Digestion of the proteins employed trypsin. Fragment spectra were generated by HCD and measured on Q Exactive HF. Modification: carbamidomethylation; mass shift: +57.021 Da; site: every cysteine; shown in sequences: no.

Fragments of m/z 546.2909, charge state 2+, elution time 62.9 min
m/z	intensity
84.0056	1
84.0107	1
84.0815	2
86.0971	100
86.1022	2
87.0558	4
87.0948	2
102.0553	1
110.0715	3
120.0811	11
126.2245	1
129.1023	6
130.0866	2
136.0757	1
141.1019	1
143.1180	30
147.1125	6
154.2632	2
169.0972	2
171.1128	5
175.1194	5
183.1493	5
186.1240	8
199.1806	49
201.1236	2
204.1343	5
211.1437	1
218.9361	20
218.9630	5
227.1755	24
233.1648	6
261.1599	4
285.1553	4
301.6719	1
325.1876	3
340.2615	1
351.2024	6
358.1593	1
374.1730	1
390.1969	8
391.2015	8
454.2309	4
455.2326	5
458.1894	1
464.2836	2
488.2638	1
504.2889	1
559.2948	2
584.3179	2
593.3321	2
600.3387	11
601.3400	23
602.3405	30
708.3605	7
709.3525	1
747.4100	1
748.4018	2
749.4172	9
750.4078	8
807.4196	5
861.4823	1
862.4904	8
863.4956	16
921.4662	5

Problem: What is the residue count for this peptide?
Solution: It contains 10 residues.

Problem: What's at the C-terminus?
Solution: That is lysine (K).

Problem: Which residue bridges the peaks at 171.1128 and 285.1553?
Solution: A gap of 114.0425 fits asparagine (N), residue mass 114.0429.

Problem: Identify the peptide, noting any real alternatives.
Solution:
* GINVDELFGK | very high

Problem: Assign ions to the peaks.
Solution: 84.0815 Imm-K-NH3, 86.0971 Imm-L/I, 87.0558 Imm-N, 102.0553 Imm-E, 120.0811 Imm-F, 129.1023 y(1)-H2O, 130.0866 y(1)-NH3, 143.1180 a(2), 147.1125 y(1), 171.1128 b(2), 186.1240 y(2)-H2O, 204.1343 y(2), 285.1553 b(3), 351.2024 y(3), 358.1593 internal DEL, 458.1894 internal NVDE, 464.2836 y(4), 593.3321 y(5), 708.3605 y(6), 807.4196 y(7), 921.4662 y(8)